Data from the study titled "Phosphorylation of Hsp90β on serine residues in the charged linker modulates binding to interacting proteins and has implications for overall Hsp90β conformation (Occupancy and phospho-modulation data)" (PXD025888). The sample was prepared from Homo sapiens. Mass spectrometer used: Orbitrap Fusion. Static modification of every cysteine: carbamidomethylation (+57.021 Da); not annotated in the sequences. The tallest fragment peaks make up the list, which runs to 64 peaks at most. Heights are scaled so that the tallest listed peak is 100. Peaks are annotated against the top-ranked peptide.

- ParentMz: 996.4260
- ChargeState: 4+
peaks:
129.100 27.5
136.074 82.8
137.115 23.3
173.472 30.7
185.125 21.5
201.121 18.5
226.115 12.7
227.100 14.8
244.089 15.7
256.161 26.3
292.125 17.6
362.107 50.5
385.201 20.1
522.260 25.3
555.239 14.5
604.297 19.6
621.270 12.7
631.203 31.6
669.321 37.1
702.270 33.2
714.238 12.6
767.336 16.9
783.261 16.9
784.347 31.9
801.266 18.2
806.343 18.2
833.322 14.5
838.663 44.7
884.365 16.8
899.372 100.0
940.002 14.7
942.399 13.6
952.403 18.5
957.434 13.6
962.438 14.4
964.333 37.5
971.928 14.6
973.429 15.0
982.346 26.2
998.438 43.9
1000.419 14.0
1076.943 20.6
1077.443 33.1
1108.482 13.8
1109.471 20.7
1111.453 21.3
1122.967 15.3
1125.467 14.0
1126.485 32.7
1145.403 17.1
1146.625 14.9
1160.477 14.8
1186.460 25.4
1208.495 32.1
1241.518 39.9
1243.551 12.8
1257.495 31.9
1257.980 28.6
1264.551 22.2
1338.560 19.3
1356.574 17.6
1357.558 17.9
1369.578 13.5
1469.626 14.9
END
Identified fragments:
mz,ion
136.074,Imm-Y
185.125,y1
226.115,b3
244.089,int(EN)
256.161,y2
292.125,int(YQ)
362.107,int(PPS[+79.9663])
385.201,y3
522.260,y4
555.239,y9-NH3^2+
621.270,y10^2+
631.203,int(PPS[+79.9663]PGD)
669.321,y5
767.336,b8-H2O
784.347,y6
838.663,y21^3+
899.372,y7
942.399,y15^2+
971.928,parent-H3PO4^4+
998.438,y8
1076.943,y18^2+
1077.443,y18^2+ isotope
1108.482,y9-H2O
1109.471,y9-NH3
1111.453,y19-H3PO4^2+
1126.485,y9
1186.460,b12
1208.495,y21-H3PO4^2+
1241.518,y10
1257.495,y21^2+
1257.980,y21^2+ isotope
1338.560,b14-H2O
1356.574,b14
1357.558,b14 isotope
1369.578,y11
1469.626,b15
First choice: AGPTLTDENGDDLGLPPS[+79.9663]PGDTSYYQDQVDDFHEAR[+10.0083]
How sure: very strong, 98%
Precursor mass error: +0.5 ppm; Explained intensity: 66%; Cleavages seen: 17 of 35; Species: Homo sapiens; Neutral mass: 3981.675 Da; Order not fixed by the main ion series: A1-P3, T4-D12, L13-G14, P16-S18, P19-D21, T22-Y25